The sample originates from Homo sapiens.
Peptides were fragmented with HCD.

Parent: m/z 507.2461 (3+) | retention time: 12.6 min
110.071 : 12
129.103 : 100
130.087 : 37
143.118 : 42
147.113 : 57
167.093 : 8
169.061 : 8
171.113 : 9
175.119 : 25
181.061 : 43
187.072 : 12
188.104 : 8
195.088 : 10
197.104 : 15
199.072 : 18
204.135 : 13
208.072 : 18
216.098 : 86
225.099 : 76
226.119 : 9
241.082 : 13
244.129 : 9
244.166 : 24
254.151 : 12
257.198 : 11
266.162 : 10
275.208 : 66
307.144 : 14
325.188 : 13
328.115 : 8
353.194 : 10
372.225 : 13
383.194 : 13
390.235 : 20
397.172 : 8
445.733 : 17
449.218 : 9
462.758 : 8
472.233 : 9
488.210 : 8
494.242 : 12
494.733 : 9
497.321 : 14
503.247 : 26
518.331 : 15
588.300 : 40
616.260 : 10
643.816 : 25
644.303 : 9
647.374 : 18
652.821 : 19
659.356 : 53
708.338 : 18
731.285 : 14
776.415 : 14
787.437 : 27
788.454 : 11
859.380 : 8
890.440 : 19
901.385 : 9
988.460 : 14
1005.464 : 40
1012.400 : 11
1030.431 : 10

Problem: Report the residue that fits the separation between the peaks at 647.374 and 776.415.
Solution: For a gap of 129.041, the match is glutamate (E), with residue mass 129.043.

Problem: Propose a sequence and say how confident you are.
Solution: SQEGIDNEEKDKK
Confidence: confident, 99%
Competing matches: none in contention

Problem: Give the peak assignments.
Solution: 129.103 [y1-H2O]; 130.087 [y1-NH3]; 143.118 [int(GI-CO)]; 147.113 [y1]; 169.061 [int(EG-H2O)]; 171.113 [int(GI)]; 187.072 [int(EG)]; 188.104 [a2]; 199.072 [b2-NH3]; 216.098 [b2]; 244.129 [int(KD)]; 257.198 [y2-H2O]; 275.208 [y2]; 328.115 [b3-NH3]; 372.225 [y3-H2O]; 390.235 [y3]; 445.733 [y7^2]; 494.242 [y8-H2O^2]; 494.733 [y8-NH3^2]; 503.247 [y8^2]; 518.331 [y4]; 588.300 [y10^2]; 643.816 [y11-H2O^2]; 644.303 [y11-NH3^2]; 647.374 [y5]; 652.821 [y11^2]; 708.338 [y12-NH3^2]; 776.415 [y6]; 988.460 [y8-NH3]

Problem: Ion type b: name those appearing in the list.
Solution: b2.

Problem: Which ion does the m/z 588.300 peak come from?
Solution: The peak at m/z 588.300 belongs to y10^2, i.e. the last 10 residues (GIDNEEKDKK), charge 2+.

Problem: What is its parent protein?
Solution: Plasma membrane calcium-transporting ATPase 4 (ATP2B4, P23634), residues 328 to 340.

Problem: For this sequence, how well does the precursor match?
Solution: Calculation gives m/z 507.2460, hence an error of +0.2 ppm.